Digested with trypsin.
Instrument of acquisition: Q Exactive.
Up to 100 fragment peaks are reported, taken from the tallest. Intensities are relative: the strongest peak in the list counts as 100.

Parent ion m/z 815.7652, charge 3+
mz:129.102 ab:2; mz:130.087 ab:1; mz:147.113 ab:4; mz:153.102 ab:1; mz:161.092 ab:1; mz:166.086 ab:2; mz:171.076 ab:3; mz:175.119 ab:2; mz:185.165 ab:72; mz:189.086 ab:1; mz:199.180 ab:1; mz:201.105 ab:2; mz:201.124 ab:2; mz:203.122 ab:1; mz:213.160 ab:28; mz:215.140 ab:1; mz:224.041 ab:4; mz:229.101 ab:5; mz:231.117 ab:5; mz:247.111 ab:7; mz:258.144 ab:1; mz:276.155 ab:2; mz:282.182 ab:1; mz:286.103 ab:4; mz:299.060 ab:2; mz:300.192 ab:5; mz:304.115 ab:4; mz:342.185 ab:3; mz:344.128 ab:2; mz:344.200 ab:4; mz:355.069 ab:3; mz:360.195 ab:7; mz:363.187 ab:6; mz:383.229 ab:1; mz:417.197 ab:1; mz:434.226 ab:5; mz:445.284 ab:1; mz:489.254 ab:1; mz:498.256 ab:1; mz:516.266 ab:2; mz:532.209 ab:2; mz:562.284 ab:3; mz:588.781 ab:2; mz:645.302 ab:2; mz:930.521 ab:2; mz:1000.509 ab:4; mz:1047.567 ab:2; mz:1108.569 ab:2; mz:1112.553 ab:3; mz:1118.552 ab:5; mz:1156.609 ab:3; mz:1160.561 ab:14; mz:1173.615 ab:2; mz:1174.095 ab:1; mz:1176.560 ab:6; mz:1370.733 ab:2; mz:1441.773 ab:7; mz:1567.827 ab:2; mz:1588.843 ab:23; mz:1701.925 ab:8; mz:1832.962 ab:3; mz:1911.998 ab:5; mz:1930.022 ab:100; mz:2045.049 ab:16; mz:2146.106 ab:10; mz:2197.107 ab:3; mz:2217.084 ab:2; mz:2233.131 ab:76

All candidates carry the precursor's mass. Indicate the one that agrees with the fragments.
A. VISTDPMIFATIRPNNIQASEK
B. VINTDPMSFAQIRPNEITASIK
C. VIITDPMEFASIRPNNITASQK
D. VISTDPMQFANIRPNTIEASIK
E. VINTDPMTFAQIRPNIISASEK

A, i.e. VISTDPMIFATIRPNNIQASEK. For the b and y ions, the match counts are 20 for A, 4 for B, 5 for C, 11 for D and 7 for E.

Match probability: 99%
Peak assignments:
129.10	y1-H2O
130.09	y1-NH3
147.11	y1
161.09	internal-ST-CO
171.08	internal-ST-H2O
185.17	a2
189.09	internal-ST
201.11	internal-PM-CO
201.12	internal-IS
213.16	b2
215.14	internal-TI
229.10	internal-PM
258.14	y2-H2O
276.16	y2
282.18	b3-H2O
286.10	internal-STD-H2O
300.19	b3
304.12	internal-STD
342.19	internal-PMI
344.13	internal-DPM
363.19	y3
383.23	b4-H2O
417.20	y4-NH3
434.23	y4
489.25	internal-PMIF
498.26	b5-H2O
516.27	b5
562.28	y5
1000.51	y9
1156.61	y10
1173.62	y21 2+
1370.73	y12
1441.77	y13
1588.84	y14
1701.93	y15
1832.96	y16
1912.00	y17-H2O
1930.02	y17
2045.05	y18
2146.11	y19
2233.13	y20